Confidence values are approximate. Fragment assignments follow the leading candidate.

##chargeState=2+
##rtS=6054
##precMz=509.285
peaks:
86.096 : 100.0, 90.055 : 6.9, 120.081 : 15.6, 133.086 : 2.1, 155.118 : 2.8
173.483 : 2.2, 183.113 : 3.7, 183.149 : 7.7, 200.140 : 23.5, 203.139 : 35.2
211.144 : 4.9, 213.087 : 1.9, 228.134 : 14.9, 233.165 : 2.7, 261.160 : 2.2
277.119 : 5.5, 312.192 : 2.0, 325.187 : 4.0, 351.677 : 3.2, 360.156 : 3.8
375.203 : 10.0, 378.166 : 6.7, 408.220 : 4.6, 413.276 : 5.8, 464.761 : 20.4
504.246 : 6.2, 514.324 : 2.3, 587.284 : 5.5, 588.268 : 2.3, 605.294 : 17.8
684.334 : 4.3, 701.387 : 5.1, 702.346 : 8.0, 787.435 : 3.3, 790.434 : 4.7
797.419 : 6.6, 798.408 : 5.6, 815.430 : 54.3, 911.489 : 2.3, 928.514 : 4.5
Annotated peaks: 90.055 -> y1+ +A | 203.139 -> y2+ +L | 413.276 -> y4+ +PI | 514.324 -> y5+ +T | 790.434 -> y7+ +FE | 228.134 -> b2+ +NL | 375.203 -> b3+ +F | 504.246 -> b4+ +E | 605.294 -> b5+ +T | 702.346 -> b6+ +P | 815.430 -> b7+ +I | 928.514 -> b8+ +L | 587.284 -> b5-H2O+ | 588.268 -> b5-NH3+ | 684.334 -> b6-H2O+ | 797.419 -> b7-H2O+ | 798.408 -> b7-NH3+ | 911.489 -> b8-NH3+ | 200.140 -> a2+ | 787.435 -> a7+ | 183.149 -> int(PI-CO) | 211.144 -> int(PI) | 233.165 -> int(LF-CO) | 261.160 -> int(LF) | 277.119 -> int(FE) | 312.192 -> int(TPI) | 360.156 -> int(FET-H2O) | 378.166 -> int(FET) | 86.096 -> immonium L/I | 120.081 -> immonium F
Assignment: NLFETPILA 99%
Intensity explained: 88%; Backbone bonds with an ion: 7 of 8; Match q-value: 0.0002; Source protein: Lactadherin (MFGE8, Q08431); Location: 356-364; Precursor neutral mass: 1016.555 Da; Order taken from the database: N1-L2

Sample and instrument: The sample analysed here came from Homo sapiens. Sample conditions: run type: fraction series; strain: SK-N-MC expressing HLA-A*02:01; material: cells; health: Ewing sarcoma; treatment: interferon gamma; dose: 100 IU/mL; time: 24 h; extract: HLA class I peptides (bb7.2 immunoprecipitation); fraction: 2. The workflow contained no protease digestion step. The measurements used Orbitrap Fusion as the mass spectrometer and HCD for fragmentation.